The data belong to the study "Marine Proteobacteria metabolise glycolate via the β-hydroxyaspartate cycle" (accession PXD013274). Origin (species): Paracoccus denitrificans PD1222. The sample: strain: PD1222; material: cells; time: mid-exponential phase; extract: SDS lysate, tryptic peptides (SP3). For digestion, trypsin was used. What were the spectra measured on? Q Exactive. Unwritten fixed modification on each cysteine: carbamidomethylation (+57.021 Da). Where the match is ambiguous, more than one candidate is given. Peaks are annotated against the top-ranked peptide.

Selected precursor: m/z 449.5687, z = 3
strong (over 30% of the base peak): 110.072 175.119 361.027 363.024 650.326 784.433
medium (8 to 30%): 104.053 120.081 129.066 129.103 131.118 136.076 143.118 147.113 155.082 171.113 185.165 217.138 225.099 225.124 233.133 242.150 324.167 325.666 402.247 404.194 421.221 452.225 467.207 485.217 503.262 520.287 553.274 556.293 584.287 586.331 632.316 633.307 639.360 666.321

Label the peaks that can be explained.
175.119 = y1 +R, 452.225 = y3 +YN, 553.274 = y4 +T, 650.326 = y5 +P, 325.666 = y5++, 485.217 = b4, 584.287 = b5 +V, 632.316 = y5-H2O, 421.221 = b4-CH4SO, 467.207 = b4-H2O, 520.287 = b5-CH4SO, 233.133 = a2, 556.293 = a5, 225.099 = internal-SH, 324.167 = internal-SHV, 104.053 = M immonium, 110.072 = H immonium, 136.076 = Y immonium

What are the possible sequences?
M[Oxidation]ISHVLPTYNR (almost certain, 99%)